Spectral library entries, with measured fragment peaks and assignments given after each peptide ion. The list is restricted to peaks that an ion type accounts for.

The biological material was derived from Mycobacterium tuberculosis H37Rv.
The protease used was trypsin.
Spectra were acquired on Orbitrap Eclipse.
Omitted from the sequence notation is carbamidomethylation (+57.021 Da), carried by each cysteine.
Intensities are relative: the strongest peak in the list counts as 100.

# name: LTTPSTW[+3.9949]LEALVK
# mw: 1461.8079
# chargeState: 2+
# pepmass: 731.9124
M/Z	rel_int %	Ion
129.102	13	y1-H2O
130.086	11	y1-NH3
147.113	12	y1
185.092	15	PS internal
187.144	15	a2
197.128	47	b2-H2O
199.107	9	TP internal
215.139	14	b2
246.182	10	y2
298.176	31	b3-H2O
430.305	11	y4
559.345	15	y5
574.324	64	y10^2
615.841	47	y11-H2O^2
624.848	26	y11^2
672.432	13	y6
862.504	19	y7
963.552	28	y8
1050.586	36	y9
1147.638	100	y10
1248.684	19	y11
Chance of being right: 90%

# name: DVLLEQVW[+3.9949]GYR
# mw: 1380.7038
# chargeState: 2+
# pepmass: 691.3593
M/Z	rel_int %	Ion
136.076	8	Imm-Y
175.119	11	y1
187.108	62	a2
199.181	17	LL-CO internal
215.103	53	b2
215.140	4	LE-CO internal
227.176	10	LL internal
240.097	4	EQ-H2O internal
243.135	5	LE internal
258.109	3	EQ internal
328.188	50	b3
338.184	4	y2
356.220	3	LLE internal
371.195	4	LEQ internal
395.205	20	y3
441.272	9	b4
567.268	5	y4-H2O
568.256	7	y4-NH3
570.313	4	b5
585.280	29	y4
684.349	28	y5
795.388	7	y6-NH3
812.407	50	y6
923.440	16	y7-H2O
941.449	100	y7
1036.525	7	y8-H2O
1054.533	71	y8
1149.609	3	y9-H2O
1167.617	27	y9
Chance of being right: 90%

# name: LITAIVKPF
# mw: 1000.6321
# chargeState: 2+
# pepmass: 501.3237
M/Z	rel_int %	Ion
120.081	17	Imm-F
199.181	100	a2
227.175	23	b2
263.140	44	y2
286.177	41	ITA internal
310.214	8	b3-H2O
328.225	9	b3
385.246	32	TAIV internal
391.236	24	y3
490.303	11	y4
603.389	13	y5
674.423	10	y6
775.472	25	y7
Chance of being right: 99%